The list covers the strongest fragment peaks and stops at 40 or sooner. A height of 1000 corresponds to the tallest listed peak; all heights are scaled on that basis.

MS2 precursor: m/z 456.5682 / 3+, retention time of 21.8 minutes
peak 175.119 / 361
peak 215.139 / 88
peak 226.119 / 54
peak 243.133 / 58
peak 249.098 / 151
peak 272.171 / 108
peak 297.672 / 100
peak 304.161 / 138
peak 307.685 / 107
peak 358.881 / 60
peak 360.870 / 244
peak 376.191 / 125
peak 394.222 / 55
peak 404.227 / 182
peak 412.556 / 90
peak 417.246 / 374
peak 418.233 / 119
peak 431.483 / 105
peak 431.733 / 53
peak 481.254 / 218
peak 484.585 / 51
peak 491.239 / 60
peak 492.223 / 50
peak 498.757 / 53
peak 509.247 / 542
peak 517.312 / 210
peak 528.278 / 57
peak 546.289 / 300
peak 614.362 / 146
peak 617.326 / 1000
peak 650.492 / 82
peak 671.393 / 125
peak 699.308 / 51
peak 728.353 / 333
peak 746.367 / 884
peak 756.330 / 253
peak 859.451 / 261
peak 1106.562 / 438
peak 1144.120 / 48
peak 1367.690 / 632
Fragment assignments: 175.119 y1, 215.139 LE-CO internal, 226.119 b2-H2O, 243.133 LE internal, 304.161 y2, 376.191 b6(2+), 394.222 KQH internal, 417.246 y3, 481.254 a4, 491.239 b4-H2O, 492.223 b4-NH3, 498.757 y8(2+), 509.247 b4, 528.278 y4-H2O, 546.289 y4, 617.326 y5, 728.353 y6-H2O, 746.367 y6, 859.451 y7, 1106.562 y9-H2O, 1367.690 parent
Putative peptide: DKQHLEAELER [99%]
Modifications: none
Chemical formula: C57H94N18O21
Theoretical neutral mass: 1366.6841 Da
Intensity explained: 73%
Bond coverage: 8 of 10
Precursor neutral mass: 1366.683 Da
Stretches of unproven order: D1-Q3

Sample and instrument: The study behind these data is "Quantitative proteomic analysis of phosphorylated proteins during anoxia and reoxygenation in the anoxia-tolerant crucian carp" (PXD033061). Sample source (organism): Carassius carassius. For digestion, trypsin was used. Source instrument: Q Exactive.